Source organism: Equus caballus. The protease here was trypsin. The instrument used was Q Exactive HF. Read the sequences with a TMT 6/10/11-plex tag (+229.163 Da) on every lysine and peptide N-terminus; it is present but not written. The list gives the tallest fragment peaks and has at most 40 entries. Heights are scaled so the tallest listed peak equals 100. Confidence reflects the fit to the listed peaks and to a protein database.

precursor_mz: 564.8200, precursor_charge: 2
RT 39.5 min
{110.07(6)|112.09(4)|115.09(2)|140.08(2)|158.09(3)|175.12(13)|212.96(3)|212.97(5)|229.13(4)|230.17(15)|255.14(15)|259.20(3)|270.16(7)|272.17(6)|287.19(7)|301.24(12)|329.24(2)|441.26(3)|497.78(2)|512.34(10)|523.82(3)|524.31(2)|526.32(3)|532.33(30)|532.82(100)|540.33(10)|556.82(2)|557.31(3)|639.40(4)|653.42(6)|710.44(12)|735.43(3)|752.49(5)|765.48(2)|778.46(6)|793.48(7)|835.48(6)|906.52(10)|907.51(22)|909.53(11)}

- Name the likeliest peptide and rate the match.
  GPGVLGM(ox)PR
ID confidence: secure

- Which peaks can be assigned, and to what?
  immonium R-NH3 at 112.09 | y1-NH3 at 158.09 | y1 at 175.12 | cleaved tag at 230.17 | y2-NH3 at 255.14 | a1 at 259.20 | y2 at 272.17 | b1 at 287.19 | b3 at 441.26 | a4 at 512.34 | prec-CH4SO++ at 532.82 | b4 at 540.33 | b5 at 653.42 | b6 at 710.44 | y8-CH4SO at 778.46 | b7-CH4SO at 793.48

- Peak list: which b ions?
  b1, b3, b4, b5 and b6.